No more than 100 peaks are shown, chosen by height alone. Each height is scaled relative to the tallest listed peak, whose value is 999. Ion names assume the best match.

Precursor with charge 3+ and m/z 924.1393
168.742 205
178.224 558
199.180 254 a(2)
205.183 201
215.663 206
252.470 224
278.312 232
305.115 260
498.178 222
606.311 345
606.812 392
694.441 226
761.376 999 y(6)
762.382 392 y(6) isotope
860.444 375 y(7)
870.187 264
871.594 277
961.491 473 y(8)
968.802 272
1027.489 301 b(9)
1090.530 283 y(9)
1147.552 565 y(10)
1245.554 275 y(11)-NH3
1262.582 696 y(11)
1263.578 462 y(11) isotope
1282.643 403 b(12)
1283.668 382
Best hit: LLEDGQIEELAALIDGETVDEQTLR - 0.90
PTMs: none
Chemical formula: C118H196N30O46
Explained intensity: 56%
Bonds covered: 8 of 24
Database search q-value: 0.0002
From protein: Polyketide synthase (pks, Q3L885)
Location: 922-946
Protein's organism: Mycolicibacterium smegmatis
Neutral mass: 2769.396 Da
Residues the ladder does not order: L1-E9, L10-A12, D20-R25

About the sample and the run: Source species: Mycolicibacterium smegmatis. Sample details: material: cells; genotype: CarD-FLAG; treatment: anhydrotetracycline induction; dose: 1 ng/mL anhydrotetracycline; time: exponential phase (6 h); medium: Middlebrook 7H9 with 0.2% glycerol and 0.05% Tween 80; extract: anti-FLAG immunoprecipitation eluate. For digestion, trypsin was used. Fragmentation was carried out by HCD, with Orbitrap Fusion Lumos as the instrument.